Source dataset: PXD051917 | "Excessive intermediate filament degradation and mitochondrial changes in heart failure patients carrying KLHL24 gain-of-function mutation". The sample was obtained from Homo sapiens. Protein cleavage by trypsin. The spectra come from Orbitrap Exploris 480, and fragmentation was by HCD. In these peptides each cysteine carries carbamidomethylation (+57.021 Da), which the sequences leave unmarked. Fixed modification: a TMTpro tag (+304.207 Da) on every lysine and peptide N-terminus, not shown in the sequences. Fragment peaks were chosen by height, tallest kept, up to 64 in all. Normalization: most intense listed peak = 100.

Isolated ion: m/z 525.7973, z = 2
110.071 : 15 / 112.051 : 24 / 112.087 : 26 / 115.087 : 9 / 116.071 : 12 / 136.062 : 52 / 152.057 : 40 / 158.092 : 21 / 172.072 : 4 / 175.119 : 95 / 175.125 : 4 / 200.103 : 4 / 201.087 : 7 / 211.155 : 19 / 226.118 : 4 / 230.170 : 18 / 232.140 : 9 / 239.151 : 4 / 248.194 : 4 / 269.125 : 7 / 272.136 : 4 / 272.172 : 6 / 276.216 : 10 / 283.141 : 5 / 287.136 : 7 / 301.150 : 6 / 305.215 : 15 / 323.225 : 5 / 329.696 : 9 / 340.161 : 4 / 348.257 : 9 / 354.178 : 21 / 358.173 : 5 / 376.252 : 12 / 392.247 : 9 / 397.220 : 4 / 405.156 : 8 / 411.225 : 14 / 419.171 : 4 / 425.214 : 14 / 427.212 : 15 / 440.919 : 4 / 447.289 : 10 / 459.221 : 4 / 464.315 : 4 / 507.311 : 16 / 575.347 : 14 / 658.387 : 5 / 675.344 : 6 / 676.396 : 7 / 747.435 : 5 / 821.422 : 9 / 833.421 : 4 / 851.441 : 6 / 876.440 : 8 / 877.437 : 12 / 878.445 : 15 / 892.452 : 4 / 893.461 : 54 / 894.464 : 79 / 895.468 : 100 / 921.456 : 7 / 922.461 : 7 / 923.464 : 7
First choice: AAQTAER, probability 99%
Molecular formula: C37[13C]7H76N12[15N]2O15 | Matched intensity: 26% | Cleavages seen: 6 of 6 | Organism: Homo sapiens
Identified fragments: 112.087 = imm R-NH3, 158.092 = y1-NH3, 175.119 = y1, 283.141 = int(AQT-H2O), 287.136 = y2-NH3, 301.150 = int(AQT), 305.215 = whole tag, 348.257 = a1, 358.173 = y3-NH3, 376.252 = b1, 447.289 = b2, 459.221 = y4-NH3, 575.347 = b3, 658.387 = b4-H2O, 675.344 = y6, 676.396 = b4, 747.435 = b5